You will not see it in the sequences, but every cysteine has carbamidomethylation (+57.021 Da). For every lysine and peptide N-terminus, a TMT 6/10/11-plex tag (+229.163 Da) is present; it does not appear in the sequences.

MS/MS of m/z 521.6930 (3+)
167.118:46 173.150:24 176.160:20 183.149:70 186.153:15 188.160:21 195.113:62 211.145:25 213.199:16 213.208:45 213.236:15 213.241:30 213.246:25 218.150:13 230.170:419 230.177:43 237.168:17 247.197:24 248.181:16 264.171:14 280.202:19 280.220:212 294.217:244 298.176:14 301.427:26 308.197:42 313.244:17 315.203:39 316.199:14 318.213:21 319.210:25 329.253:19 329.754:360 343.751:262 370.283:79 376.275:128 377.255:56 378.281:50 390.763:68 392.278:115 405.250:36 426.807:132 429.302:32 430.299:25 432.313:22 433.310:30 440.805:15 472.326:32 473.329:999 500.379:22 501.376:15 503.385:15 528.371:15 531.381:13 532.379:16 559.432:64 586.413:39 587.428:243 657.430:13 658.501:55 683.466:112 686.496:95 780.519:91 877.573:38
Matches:
#1 KVPPPIPK	almost certain
Modifications: only the fixed ones; Monoisotopic mass: 1562.0528 Da; Cleavages seen: 7 of 7; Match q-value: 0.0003; Source protein: Disks large-associated protein 3 (Dlgap3, Q6PFD5); Species: Mus musculus; Neutral mass: 1562.057 Da
Marked peaks: 473.329 -> y2+, 230.170 -> intact tag, 343.751 -> b2++, 294.217 -> b1++, 587.428 -> b1+, 376.275 -> y1+, 392.278 -> b3++, 683.466 -> y4+, 686.496 -> b2+, 780.519 -> y5+, 183.149 -> PI-CO internal, 390.763 -> y5++, 559.432 -> a1+, 195.113 -> PP internal, 658.501 -> a2+, 167.118 -> PP-CO internal, 308.197 -> PPI internal, 586.413 -> y3+, 877.573 -> y6+, 405.250 -> PPPI internal, 211.145 -> PI internal, 237.168 -> y2++, 440.805 -> b4++

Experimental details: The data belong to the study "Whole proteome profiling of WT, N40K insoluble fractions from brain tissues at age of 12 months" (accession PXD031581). The specimen is from Mus musculus. Sample details: run type: fraction series; material: hippocampus; time: 12 months of age; extract: RIPA-insoluble fraction (8 M urea, 2% SDS); tmt mix: wild type and N40K transgenic; fraction: 34. Protein cleavage by trypsin. The spectra come from Q Exactive HF, and fragmentation was by HCD.